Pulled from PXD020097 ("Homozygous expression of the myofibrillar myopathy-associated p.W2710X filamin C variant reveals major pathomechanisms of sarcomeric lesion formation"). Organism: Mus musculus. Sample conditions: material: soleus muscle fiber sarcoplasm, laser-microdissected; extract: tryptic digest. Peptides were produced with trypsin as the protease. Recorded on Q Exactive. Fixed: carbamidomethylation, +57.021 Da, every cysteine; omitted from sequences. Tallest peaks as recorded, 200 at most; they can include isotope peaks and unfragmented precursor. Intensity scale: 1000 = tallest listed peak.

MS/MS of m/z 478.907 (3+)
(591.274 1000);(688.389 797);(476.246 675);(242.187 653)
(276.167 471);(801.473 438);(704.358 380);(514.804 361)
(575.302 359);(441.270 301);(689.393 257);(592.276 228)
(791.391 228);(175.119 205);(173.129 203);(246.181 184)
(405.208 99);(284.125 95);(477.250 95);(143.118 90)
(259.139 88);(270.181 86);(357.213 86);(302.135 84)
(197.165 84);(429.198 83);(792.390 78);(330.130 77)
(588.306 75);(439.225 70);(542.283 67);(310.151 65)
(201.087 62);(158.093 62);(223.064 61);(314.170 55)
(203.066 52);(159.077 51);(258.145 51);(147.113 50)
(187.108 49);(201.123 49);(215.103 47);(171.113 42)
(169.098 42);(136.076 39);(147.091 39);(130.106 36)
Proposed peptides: {"VDSLQTSLDAETR": "99%"}
PTMs: none
Calculated monoisotopic mass: 1433.6998 Da
Bonds covered: 9 of 12
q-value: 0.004
Neutral mass: 1433.699 Da
Specificity: one end was not made by the enzyme
Order not fixed by the main ion series: V1-D2, L4-T6
Peak labels:
  175.119 y1
  276.167 y2
  405.208 y3
  476.246 y4
  591.274 y5
  704.358 y6
  791.391 y7
  215.103 b2
  302.135 b3
  158.093 y1-NH3
  259.139 y2-NH3
  284.125 b3-H2O
  187.108 a2
  173.129 internal SL-CO
  201.087 internal AE
  201.123 internal SL
  203.066 internal DS
  429.198 internal LDAE
  477.250 y4 isotope
  592.276 y5 isotope
  792.390 y7 isotope